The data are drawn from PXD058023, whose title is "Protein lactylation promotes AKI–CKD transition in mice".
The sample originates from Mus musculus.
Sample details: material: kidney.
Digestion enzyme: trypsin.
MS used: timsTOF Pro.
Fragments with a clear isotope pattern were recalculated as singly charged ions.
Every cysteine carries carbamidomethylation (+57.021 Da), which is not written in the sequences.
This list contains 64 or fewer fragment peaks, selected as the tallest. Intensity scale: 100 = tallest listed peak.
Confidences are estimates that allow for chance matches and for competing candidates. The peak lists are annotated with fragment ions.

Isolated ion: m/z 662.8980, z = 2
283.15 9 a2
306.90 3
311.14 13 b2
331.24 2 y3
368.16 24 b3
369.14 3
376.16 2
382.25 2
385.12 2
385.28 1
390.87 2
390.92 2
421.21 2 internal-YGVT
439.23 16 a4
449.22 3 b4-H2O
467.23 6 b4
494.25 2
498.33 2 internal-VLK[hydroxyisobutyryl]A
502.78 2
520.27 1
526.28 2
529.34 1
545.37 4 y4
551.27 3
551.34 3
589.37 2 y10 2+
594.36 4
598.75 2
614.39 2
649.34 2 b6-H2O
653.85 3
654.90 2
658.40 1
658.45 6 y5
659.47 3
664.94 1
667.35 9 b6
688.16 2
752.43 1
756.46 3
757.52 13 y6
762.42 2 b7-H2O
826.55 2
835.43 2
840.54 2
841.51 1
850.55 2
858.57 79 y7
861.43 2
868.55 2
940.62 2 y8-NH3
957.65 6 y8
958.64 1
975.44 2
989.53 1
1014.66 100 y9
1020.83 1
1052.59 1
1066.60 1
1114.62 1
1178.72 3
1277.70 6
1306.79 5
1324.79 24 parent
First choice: FYGVTVLK[hydroxyisobutyryl]ALK
Confidence: 0.90
PTMs: hydroxyisobutyrylation on K8
Molecular formula: C65H105N13O16
Error: +0.9 ppm
Intensity explained: 77%
Backbone bonds with an ion: 8 of 10
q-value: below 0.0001
Protein match: Prolyl 3-hydroxylase 1 (P3h1, Q3V1T4)
Organism: Mus musculus
Precursor neutral mass: 1323.781 Da